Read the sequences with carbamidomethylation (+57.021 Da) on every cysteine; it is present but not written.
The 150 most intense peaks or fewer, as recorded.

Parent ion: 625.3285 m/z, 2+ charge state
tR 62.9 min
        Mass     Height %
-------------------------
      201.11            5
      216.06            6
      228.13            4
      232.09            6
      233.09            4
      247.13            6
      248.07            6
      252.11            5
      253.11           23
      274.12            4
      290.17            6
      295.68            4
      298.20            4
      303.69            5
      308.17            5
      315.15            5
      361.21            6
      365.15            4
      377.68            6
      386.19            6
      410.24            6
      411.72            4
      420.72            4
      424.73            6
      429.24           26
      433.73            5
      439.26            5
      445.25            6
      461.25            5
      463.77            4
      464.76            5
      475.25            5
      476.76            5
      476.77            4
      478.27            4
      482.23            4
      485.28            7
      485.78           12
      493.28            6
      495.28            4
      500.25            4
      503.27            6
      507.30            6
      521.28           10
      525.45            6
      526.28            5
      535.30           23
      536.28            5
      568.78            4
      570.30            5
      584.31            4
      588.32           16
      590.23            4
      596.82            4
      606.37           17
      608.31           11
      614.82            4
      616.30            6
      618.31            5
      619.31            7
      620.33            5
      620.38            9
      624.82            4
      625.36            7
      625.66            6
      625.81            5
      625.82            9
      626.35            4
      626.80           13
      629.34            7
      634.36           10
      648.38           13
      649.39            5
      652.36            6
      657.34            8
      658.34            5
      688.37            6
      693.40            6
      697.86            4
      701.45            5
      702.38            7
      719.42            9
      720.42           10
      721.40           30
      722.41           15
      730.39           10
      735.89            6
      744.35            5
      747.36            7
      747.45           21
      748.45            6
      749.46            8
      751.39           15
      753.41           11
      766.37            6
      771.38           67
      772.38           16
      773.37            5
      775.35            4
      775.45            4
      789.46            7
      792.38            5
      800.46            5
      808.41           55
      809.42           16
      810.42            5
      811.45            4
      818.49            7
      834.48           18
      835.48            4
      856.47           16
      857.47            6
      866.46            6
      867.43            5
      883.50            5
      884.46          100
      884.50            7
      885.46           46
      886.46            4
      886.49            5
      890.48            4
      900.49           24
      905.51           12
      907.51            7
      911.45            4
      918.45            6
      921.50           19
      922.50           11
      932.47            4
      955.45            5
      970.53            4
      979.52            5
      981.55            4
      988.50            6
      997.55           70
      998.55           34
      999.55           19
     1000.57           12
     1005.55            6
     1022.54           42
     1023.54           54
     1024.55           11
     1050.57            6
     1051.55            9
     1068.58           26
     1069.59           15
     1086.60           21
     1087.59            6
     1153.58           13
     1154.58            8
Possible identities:
1. YSVGIHNLLAY: secure
Modifications: none
Calculated mass: 1248.6503 Da
Precursor mass error: -6.3 ppm
Intensity explained: 34%
Bonds covered: 8 of 10
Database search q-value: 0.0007
Species: Homo sapiens
Peptide ends: one end was not made by the enzyme
Matched peaks:
377.68: b7-NH3++
386.19: b7++
433.73: b8-H2O++
526.28: b10-NH3++
629.34: a6
657.34: b6
658.34: b6 isotope
730.39: y6
771.38: b7
772.38: b7 isotope
856.47: a8
857.47: a8 isotope
866.46: b8-H2O
867.43: b8-NH3
884.46: b8
885.46: b8 isotope
886.46: b8 2nd isotope
900.49: y8
997.55: b9
998.55: b9 isotope
999.55: b9 2nd isotope
1000.57: b9 3rd isotope
1050.57: b10-H2O
1051.55: b10-NH3
1068.58: b10
1086.60: y10
1087.59: y10 isotope

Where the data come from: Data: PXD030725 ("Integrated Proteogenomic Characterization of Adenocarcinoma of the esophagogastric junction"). Sample source (organism): Homo sapiens. Conditions of this sample: material: esophagogastric junction tissue. enzyme=trypsin. Instrument of acquisition: autoflex.